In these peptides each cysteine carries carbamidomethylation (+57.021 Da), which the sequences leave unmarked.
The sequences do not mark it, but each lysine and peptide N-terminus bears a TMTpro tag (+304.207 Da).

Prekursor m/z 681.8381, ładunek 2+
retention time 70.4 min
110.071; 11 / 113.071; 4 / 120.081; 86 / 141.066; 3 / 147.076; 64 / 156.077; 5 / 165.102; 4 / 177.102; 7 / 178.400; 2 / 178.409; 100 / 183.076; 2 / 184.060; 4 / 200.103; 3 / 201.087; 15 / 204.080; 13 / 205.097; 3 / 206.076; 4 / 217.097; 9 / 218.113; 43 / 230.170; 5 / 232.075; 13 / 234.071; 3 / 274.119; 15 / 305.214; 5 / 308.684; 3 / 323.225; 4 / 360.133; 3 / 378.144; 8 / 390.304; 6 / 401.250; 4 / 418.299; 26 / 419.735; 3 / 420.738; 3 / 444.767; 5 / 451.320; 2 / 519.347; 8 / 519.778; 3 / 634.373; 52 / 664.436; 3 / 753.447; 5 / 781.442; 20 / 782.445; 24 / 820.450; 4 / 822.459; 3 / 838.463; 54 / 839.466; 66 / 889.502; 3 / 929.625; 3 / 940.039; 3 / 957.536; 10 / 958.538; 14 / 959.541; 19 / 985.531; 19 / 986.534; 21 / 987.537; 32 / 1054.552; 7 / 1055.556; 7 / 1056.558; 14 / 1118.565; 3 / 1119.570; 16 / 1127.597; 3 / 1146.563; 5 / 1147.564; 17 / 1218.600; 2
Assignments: 120.08 [Imm-F]; 147.08 [y1]; 177.10 [internal FG-CO]; 200.10 [y2-H2O]; 201.09 [y2-NH3]; 204.08 [internal CA-CO]; 205.10 [internal FG]; 218.11 [y2]; 232.08 [internal CA]; 305.21 [tag ion]; 360.13 [y3-H2O]; 378.14 [y3]; 390.30 [a1]; 418.30 [b1]; 519.35 [b2]; 634.37 [b3]; 753.45 [a4]; 781.44 [b4]; 820.45 [b5-H2O]; 838.46 [b5]; 957.54 [a6]; 985.53 [b6]; 986.53 [b6 13C]
Top candidate: LTDFGFCAQ (confidence 99%)
Modifications: only the fixed ones | Formula: C55[13C]7H92N12[15N]2O18S | Calculated mass: 1361.6610 Da | Cleavages seen: 8 of 8 | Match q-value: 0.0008 | Cleavage: one end was not made by the enzyme

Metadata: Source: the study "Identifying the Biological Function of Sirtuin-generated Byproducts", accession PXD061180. Sampled organism(s): Homo sapiens. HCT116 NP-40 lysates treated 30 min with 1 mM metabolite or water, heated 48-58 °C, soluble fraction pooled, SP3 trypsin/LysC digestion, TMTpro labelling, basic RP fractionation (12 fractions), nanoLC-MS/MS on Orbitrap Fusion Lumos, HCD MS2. Recorded for this sample: strain: HCT116; material: cell lysate; extract: soluble fraction after 48-58 °C heat gradient; multiplexed treatments: water control, O-acetyl-ADP-ribose, ADP-ribose, nicotinamide, NAD, AMP (1 mM each). Digest: trypsin. Precursors were fragmented using HCD; instrument: Orbitrap Fusion Lumos.